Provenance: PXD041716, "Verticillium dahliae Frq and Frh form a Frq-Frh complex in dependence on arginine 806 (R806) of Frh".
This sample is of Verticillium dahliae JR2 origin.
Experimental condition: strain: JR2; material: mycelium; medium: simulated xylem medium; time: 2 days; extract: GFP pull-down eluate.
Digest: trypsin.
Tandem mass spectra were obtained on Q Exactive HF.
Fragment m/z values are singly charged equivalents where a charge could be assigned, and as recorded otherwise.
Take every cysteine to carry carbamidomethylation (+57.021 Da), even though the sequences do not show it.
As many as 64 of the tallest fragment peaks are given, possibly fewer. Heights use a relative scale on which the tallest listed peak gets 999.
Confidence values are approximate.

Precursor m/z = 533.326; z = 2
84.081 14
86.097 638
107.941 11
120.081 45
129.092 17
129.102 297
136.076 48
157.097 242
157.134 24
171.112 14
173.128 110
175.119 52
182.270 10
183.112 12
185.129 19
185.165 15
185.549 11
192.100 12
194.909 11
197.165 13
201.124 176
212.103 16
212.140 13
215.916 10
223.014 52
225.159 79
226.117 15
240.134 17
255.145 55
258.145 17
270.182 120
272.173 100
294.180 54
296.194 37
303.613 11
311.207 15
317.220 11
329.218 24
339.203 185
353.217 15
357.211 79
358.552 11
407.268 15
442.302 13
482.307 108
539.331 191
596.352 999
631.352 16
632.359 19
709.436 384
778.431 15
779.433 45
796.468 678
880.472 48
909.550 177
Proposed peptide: GVLSLGGPLPR
Assignment confidence: confident
Backbone bonds with an ion: 8 of 10
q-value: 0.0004
Stretches of unproven order: G1-V2, P8-L9
Interpreted peaks: Imm-L/I (86.097), a2 (129.102), b2 (157.097), internal LG (171.112), internal LS-CO (173.128), y1 (175.119), internal LS-H2O (183.112), internal LS (201.124), internal GGP (212.103), internal SLG-H2O (240.134), y2-NH3 (255.145), internal SLG (258.145), b3 (270.182), y2 (272.173), a4 (329.218), b4-H2O (339.203), b4 (357.211), y4 (482.307), y5 (539.331), y6 (596.352), y7 (709.436), y8 (796.468), y9 (909.550)